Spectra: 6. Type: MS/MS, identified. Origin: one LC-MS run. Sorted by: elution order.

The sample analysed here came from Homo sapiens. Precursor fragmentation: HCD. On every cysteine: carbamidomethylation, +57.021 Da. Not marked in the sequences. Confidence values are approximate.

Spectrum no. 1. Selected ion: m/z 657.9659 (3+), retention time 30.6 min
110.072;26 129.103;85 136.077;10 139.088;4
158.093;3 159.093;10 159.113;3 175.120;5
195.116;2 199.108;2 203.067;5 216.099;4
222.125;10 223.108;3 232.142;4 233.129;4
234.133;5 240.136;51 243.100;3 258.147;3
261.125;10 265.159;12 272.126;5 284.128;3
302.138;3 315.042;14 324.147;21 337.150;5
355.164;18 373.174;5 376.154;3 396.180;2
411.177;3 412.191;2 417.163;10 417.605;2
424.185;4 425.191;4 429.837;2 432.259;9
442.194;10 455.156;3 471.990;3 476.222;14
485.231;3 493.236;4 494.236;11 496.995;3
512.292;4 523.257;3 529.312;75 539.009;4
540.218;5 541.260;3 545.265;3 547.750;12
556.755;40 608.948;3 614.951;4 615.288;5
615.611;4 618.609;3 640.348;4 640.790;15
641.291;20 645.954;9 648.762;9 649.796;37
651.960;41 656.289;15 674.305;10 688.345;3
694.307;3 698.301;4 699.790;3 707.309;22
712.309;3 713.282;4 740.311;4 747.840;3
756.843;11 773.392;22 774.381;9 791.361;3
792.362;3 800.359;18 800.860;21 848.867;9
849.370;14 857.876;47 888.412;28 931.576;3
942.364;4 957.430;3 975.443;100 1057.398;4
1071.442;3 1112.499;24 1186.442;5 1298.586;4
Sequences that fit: {"EKDSVDWHSDDEPSLGR": "very high, 99%"}
Modifications: none
Formula: C82H122N24O33
Bond coverage: 13 of 16
Neutral mass: 1970.876 Da
Peaks accounted for:
y1	175.120
y2	232.142
y4	432.259
y5	529.312
y5^2	265.159
y8	888.412
y9	975.443
y10	1112.499
y10^2	556.755
y11	1298.586
y11^2	649.796
y12^2	707.309
y13^2	756.843
y14^2	800.359
y15^2	857.876
y16^3	614.951
b2	258.147
b3	373.174
b6	674.305
y1-17	158.093
y6-18	640.348
y9-18	957.430
y10-18^2	547.750
y11-18^2	640.790
y12-18^2	698.301
y13-18^2	747.840
y14-18^2	791.361
y15-18^2	848.867
b2-18	240.136
b3-18	355.164
b4-18	442.194
b5-18	541.260
b6-18	656.289
b11-18^2	648.762
b12-18^2	713.282
parent-18^3	651.960
int. DS	203.067
int. DSV-18	284.128
int. DSV	302.138
int. WH	324.147
int. WHS	411.177
int. DSVD	417.163
int. HSDD	455.156
imm(H)	110.072
imm(W)	159.093
y16^3 isotope	615.288
y11-18^2 isotope	641.291
y14^2 isotope	800.860
y15-18^2 isotope	849.370

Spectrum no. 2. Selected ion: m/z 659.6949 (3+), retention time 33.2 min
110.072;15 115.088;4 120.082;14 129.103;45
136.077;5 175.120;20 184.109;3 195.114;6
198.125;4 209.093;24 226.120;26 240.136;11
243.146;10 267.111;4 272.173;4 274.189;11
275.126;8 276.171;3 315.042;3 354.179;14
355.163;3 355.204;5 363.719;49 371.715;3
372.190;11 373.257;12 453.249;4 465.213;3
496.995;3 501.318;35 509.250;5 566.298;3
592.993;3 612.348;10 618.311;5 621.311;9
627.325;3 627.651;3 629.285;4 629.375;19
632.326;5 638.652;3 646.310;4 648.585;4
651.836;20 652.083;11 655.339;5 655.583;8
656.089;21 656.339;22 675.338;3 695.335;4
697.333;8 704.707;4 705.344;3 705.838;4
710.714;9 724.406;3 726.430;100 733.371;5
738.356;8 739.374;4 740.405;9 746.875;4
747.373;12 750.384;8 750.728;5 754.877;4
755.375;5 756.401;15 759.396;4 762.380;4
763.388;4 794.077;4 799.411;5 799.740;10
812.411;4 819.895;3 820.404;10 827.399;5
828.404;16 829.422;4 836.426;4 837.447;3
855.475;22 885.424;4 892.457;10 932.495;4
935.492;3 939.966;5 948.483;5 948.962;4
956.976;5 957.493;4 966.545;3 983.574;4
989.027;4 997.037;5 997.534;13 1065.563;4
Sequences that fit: {"LSDREFVFKEPQQVVR": "very high, 99%"}
Modifications: none
Formula: C89H141N25O26
Bond coverage: 9 of 15
Neutral mass: 1976.063 Da
Peaks accounted for:
y1	175.120
y2	274.189
y3	373.257
y4	501.318
y5	629.375
y6	726.430
y6^2	363.719
y7	855.475
y8	983.574
y15^2	932.495
y5-17	612.348
y6-17^2	355.204
y8-17	966.545
b7-18	829.422
int. PQQ	354.179
int. EPQ	355.163
int. PQQV	453.249
imm(F)	120.082

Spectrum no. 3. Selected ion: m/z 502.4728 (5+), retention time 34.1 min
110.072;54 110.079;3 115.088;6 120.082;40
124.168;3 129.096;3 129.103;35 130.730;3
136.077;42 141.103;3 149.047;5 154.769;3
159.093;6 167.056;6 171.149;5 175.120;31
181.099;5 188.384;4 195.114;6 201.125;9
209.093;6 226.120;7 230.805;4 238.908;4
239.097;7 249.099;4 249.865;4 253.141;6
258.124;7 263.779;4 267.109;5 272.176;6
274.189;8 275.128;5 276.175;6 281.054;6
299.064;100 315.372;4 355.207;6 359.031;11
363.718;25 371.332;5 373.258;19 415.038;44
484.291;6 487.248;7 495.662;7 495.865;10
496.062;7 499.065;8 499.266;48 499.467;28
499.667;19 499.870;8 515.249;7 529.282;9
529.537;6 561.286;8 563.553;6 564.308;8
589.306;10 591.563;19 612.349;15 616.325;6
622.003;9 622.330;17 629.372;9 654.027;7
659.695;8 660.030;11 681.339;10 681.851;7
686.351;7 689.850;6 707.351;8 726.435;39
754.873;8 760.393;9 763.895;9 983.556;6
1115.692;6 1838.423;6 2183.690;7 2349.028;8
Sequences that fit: {"KEHHLSDREFVFKEPQQVVR": "high, 90%"}
Modifications: none
Formula: C112H174N34O32
Bond coverage: 8 of 19
Neutral mass: 2507.328 Da
Peaks accounted for:
y1	175.120
y2	274.189
y3	373.258
y5	629.372
y6	726.435
y6^2	363.718
y15^3	622.003
y16^3	659.695
b11^2	689.850
y4-17	484.291
y5-17	612.349
y6-17^2	355.207
b4-17^2	258.124
b11-17^2	681.339
b12-17^2	754.873
parent-17^5	499.065
imm(H)	110.072
imm(F)	120.082
y16^3 isotope	660.030

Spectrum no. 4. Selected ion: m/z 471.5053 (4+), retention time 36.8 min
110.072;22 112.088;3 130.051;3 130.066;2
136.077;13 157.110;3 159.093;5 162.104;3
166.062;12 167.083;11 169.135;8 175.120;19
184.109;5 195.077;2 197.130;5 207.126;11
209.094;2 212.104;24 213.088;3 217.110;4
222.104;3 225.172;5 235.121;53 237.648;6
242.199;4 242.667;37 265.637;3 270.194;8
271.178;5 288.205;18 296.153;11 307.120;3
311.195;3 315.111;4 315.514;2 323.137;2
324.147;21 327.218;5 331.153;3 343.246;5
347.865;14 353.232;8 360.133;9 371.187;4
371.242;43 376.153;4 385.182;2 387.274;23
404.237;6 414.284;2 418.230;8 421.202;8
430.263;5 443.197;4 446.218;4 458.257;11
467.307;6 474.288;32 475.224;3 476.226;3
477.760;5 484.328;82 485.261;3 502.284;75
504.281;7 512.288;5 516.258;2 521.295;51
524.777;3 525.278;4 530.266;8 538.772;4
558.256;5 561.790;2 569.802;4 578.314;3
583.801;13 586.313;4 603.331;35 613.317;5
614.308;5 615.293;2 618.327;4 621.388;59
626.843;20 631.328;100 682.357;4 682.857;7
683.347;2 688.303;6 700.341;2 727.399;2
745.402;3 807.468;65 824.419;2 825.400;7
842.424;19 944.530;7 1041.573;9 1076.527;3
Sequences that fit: {"RITMEPNPHWHPVLR": "very high, 99%"}
Modifications: none
Formula: C85H131N27O20S
Bond coverage: 13 of 14
Neutral mass: 1881.992 Da
Peaks accounted for:
y1	175.120
y2	288.205
y3	387.274
y4	484.328
y4^2	242.667
y5	621.388
y5^2	311.195
y6	807.468
y6^2	404.237
y7	944.530
y7^3	315.514
y8	1041.573
y8^2	521.295
y8^3	347.865
y9^2	578.314
y10^2	626.843
y10^3	418.230
b2	270.194
b3	371.242
b4	502.284
b5	631.328
b7	842.424
b9	1076.527
b9^2	538.772
b11^2	700.341
y1-18	157.110
y2-17	271.178
y9-17^2	569.802
y10-17^2	618.327
y11-18^2	682.357
y11-17^2	682.857
b3-18	353.232
b4-17	485.261
b5-18	613.317
b7-18	824.419
b7-17	825.400
a2	242.199
a3	343.246
a4	474.288
a5	603.331
int. PV-28	169.135
int. PN-28	184.109
int. PV	197.130
int. PH-28	207.126
int. PN	212.104
int. PH	235.121
int. HW-28	296.153
int. HW	324.147
int. PHW	421.202
int. PNPH	446.218
int. ITME	475.224
int. PHWH	558.256
imm(H)	110.072
imm(R-17)	112.088
imm(W)	159.093

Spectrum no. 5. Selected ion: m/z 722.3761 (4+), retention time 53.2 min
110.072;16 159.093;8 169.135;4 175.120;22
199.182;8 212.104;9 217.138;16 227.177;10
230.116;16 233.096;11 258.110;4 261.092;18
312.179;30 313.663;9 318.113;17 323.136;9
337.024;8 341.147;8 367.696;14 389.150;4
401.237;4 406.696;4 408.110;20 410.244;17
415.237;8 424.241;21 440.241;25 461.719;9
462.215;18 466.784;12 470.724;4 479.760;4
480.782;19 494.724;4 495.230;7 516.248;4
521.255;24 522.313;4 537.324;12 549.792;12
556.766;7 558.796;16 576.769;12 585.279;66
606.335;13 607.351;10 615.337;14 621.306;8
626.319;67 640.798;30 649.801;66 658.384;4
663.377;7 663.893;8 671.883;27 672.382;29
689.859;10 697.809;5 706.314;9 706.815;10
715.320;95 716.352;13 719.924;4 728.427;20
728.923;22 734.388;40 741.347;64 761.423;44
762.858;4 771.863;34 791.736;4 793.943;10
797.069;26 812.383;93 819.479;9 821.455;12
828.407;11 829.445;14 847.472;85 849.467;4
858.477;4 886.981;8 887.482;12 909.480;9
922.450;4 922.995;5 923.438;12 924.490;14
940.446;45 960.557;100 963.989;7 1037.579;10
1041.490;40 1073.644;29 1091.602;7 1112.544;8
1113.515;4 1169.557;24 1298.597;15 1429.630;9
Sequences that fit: {"RVKIPLDHGTLLIMEGATQADWQHR via the M+1 peak": "high, 90%"}
Modifications: none
Formula: C127H205N39O36S
Bond coverage: 16 of 24
Neutral mass: 2885.475 Da (M+1 peak)
Peaks accounted for:
y1	175.120
y2	312.179
y3	440.241
y4	626.319
y4^2	313.663
y5	741.347
y6	812.383
y6^2	406.696
y7	940.446
y7^2	470.724
y8	1041.490
y8^2	521.255
y9^2	556.766
y10	1169.557
y10^2	585.279
y11	1298.597
y11^2	649.801
y12	1429.630
y12^2	715.320
y13^2	771.863
y14^2	828.407
y17^2	963.989
y21^3	797.069
b19^2	1037.579
y7-18^2	461.719
y7-17^2	462.215
y10-17^2	576.769
y11-18^2	640.798
y12-18^2	706.314
y12-17^2	706.815
y13-18^2	762.858
b12-17^2	663.893
int. LL-28	199.182
int. TQ-18	212.104
int. LL	227.177
int. TQ	230.116
int. ME-28	233.096
int. EGA	258.110
int. ME	261.092
int. MEG	318.113
int. MEGA	389.150
int. PLDHGT	621.306
imm(H)	110.072
imm(W)	159.093

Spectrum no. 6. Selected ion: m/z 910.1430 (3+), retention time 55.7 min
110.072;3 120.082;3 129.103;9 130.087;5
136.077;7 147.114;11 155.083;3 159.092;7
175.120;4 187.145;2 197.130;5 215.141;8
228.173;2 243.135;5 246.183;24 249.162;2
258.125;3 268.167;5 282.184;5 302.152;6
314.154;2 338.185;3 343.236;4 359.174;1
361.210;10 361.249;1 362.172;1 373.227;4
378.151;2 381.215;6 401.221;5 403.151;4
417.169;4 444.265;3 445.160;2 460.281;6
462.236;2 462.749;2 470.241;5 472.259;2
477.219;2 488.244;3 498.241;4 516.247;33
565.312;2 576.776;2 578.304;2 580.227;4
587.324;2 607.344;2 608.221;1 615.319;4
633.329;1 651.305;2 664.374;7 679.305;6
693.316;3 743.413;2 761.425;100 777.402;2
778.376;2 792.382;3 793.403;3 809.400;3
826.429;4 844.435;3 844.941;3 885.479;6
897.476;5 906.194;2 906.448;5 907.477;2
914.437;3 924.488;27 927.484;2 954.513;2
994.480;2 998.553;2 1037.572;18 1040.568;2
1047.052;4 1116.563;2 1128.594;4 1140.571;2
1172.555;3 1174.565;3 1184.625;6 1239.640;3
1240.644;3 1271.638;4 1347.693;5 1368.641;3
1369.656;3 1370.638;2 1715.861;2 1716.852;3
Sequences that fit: {"(carb)-VYEISLSPTGVSRVCLYPGFVDVK": "high, 90%"}
Modifications: carbamylation on the N-terminus
Formula: C124H194N30O37S
Bond coverage: 9 of 23
Neutral mass: 2727.407 Da
Peaks accounted for:
y1	147.114
y2	246.183
y3	361.210
y4	460.281
y5	607.344
y6	664.374
y7	761.425
y7^2	381.215
y8	924.488
y8^2	462.749
y9	1037.572
y1-18	129.103
y1-17	130.087
y2-18	228.173
y7-18	743.413
int. PG	155.083
int. EI-28	215.141
int. EI	243.135
int. PGF	302.152
int. FVD	362.172
int. PGFV	401.221
int. PGFVD	516.247
int. PGFVDV	615.319
imm(F)	120.082
imm(Y)	136.077